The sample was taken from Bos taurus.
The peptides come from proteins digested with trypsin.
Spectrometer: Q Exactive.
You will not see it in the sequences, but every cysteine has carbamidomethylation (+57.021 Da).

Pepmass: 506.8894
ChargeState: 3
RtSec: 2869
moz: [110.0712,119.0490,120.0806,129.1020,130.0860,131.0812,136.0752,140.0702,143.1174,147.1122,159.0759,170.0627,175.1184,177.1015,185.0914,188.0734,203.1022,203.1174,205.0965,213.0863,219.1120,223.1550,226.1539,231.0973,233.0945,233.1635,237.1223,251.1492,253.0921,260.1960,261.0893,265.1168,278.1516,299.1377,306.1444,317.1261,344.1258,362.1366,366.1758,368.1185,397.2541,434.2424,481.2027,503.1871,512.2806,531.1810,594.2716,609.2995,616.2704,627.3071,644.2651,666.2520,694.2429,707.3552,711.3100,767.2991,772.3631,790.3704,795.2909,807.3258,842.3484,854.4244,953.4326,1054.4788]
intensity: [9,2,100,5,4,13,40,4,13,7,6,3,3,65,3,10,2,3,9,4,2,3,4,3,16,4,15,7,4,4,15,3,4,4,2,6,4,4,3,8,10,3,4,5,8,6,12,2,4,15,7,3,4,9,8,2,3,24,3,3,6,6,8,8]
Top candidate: GFMETYYDDHLK
ID confidence: 0.99
PTMs: none; Chemical formula: C69H95N15O22S; Precursor error: -2.2 ppm; Matched intensity: 72%; Protein: Apolipoprotein C-IV (APOC4, Q3SYR5); Position in protein: 80-91
Matched peaks: imm H (110.07), imm F (120.08), y1-H2O (129.10), y1-NH3 (130.09), imm Y (136.08), y1 (147.11), a2 (177.10), internal-ET-CO (203.10), b2 (205.10), internal-ET-H2O (213.09), internal-HL-CO (223.16), internal-ET (231.10), internal-ME-CO (233.09), internal-TY-CO (237.12), internal-HL (251.15), internal-DH (253.09), y2 (260.20), internal-ME (261.09), internal-TY (265.12), internal-MET-H2O (344.13), internal-MET (362.14), internal-DHL (366.18), internal-DDH (368.12), y3 (397.25), internal-DDHL (481.20), y4 (512.28), internal-YDDH (531.18), y5-H2O (609.30), y5 (627.31), y6-H2O (772.36), y6 (790.37), y7 (953.43), y8 (1054.48)